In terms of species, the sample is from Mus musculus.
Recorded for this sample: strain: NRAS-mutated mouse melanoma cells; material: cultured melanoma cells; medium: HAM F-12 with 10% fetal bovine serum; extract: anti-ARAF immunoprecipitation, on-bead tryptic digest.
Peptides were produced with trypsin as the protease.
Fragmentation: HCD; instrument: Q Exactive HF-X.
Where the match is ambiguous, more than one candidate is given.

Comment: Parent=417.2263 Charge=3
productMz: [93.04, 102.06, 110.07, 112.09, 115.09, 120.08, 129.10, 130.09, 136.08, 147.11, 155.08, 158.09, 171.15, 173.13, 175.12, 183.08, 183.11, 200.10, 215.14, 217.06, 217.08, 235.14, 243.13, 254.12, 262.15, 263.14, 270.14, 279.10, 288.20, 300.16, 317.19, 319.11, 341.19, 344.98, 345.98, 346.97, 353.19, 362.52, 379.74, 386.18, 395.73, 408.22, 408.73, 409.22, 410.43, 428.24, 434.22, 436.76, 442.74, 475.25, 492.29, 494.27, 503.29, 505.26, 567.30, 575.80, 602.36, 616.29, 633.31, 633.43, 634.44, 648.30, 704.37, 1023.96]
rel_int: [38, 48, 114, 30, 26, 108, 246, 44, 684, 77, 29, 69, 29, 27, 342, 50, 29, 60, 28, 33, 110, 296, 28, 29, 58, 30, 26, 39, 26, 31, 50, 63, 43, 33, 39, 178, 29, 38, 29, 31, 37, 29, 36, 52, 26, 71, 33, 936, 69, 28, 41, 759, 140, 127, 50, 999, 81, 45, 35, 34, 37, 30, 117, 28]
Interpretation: VYDNRVSVAAR [99%]
Modified residues: none
Elemental formula: C53H88N18O17
Calculated monoisotopic mass: 1248.6575 Da
Precursor error: -0.3 ppm
Intensity explained: 64%
Bond coverage: 8 of 10
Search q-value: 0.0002
Annotated peaks:
175.12 y1
317.19 y3
503.29 y5
602.36 y6
379.74 y7++
436.76 y8++
494.27 y9++
575.80 y10++
263.14 b2
158.09 y1-NH3
300.16 y3-NH3
428.24 y8-NH3++
235.14 a2
279.10 internal YD
112.09 immonium R-NH3
136.08 immonium Y